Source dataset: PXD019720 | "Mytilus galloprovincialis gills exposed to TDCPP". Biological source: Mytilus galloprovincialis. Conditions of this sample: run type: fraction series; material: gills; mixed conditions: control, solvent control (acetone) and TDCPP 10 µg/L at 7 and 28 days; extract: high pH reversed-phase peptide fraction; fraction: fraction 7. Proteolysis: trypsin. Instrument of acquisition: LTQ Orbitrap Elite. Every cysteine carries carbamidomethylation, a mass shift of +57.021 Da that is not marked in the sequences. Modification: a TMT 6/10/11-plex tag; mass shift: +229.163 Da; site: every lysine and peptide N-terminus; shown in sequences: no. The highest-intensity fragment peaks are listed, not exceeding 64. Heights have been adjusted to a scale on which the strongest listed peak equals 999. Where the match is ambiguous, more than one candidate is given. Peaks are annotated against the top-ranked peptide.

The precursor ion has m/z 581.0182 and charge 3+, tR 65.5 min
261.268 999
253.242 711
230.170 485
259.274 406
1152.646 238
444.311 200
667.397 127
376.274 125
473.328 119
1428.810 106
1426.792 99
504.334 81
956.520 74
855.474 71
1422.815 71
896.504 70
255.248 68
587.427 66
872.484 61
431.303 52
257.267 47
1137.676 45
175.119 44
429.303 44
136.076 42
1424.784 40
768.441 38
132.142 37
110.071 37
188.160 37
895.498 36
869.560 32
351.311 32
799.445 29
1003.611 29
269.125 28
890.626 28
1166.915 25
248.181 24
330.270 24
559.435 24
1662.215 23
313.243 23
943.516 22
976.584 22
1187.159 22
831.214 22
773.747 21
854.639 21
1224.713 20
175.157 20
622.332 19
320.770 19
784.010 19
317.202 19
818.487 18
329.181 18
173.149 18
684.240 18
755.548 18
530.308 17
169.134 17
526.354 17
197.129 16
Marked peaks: whole tag 230.170; y1 376.274; y2 473.328; y6 872.484; b7 1137.676; b4 869.560; y7 943.516
Top candidate: NKPAPGNMPK
Confidence in the match: fairly high, 90%
PTMs: only the fixed ones; Theoretical neutral mass: 1740.0325 Da; Precursor error: +0.2 ppm; Backbone bonds with an ion: 5 of 9; Order taken from the database: N1-P3, P5-N7